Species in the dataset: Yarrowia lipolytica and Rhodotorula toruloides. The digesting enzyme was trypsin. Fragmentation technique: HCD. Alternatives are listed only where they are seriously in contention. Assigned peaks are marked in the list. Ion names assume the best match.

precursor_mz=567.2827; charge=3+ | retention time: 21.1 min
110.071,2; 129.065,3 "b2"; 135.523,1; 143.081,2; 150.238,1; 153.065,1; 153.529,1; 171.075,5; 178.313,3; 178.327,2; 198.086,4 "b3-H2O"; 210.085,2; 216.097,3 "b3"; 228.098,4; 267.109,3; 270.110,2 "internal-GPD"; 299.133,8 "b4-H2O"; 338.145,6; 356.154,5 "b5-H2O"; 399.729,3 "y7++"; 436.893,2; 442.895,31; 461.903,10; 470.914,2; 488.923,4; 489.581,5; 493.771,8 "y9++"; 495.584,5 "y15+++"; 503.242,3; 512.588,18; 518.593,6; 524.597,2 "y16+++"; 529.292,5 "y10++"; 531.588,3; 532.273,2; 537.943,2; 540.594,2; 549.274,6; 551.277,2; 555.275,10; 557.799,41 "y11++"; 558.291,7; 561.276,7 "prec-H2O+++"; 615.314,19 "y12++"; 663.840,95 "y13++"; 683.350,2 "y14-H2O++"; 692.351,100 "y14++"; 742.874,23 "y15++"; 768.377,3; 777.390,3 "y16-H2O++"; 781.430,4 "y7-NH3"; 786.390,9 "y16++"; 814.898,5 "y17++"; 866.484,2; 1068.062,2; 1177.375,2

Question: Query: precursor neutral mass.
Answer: Neutral mass: 1698.826 Da; formula: (m/z − 1.00728) × 3.

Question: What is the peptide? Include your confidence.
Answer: AGSTGPDGASTPVRPSSR
Conf.: confident, 99%
Other candidates: none found